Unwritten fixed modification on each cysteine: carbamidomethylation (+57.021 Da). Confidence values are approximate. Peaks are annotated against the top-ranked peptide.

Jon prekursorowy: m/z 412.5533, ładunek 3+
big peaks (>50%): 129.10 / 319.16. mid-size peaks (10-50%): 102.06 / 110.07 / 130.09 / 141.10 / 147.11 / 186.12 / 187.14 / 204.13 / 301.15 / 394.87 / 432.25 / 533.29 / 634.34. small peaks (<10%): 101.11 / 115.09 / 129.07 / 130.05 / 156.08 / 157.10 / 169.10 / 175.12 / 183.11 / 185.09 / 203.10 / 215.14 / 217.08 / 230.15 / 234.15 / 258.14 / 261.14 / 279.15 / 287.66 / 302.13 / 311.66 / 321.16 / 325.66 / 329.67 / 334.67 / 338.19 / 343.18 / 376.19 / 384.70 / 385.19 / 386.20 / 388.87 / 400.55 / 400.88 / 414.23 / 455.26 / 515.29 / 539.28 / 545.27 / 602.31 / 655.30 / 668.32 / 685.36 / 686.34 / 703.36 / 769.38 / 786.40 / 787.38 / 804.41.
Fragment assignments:
y3 319.16
b2^2+ 129.10
y2 204.13
y4 432.25
y5 533.29
y1 147.11
E immonium 102.06
y1-17 130.09
y3-18 301.15
y2-18 186.12
y6 634.34
TI-28 internal 187.14
TT-18 internal 185.09
y4-18 414.23
b5 602.31
SE internal 217.08
TT internal 203.10
b6-17 686.34
TI internal 215.14
b4-18 455.26
b6-18^2+ 343.18
b10^2+ 545.27
b7 804.41
a1 101.11
y5-18 515.29
b7-17 787.38
b7-18 786.40
y5-18^2+ 258.14
b6-18 685.36
b6 703.36
Proposed sequence: KKSEETTIDGK, high
Formula: C51H90N14O21 | Calculated monoisotopic mass: 1234.6405 Da | Matched intensity: 72% | Bond coverage: 7 of 10 | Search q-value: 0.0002

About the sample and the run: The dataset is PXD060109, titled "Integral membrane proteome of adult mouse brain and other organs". Species sampled: Mus musculus. Experimental condition: genotype: wild type; material: skeletal muscle; extract: integral membrane fraction (carbonate-extracted); time: adult. Proteins were digested with trypsin.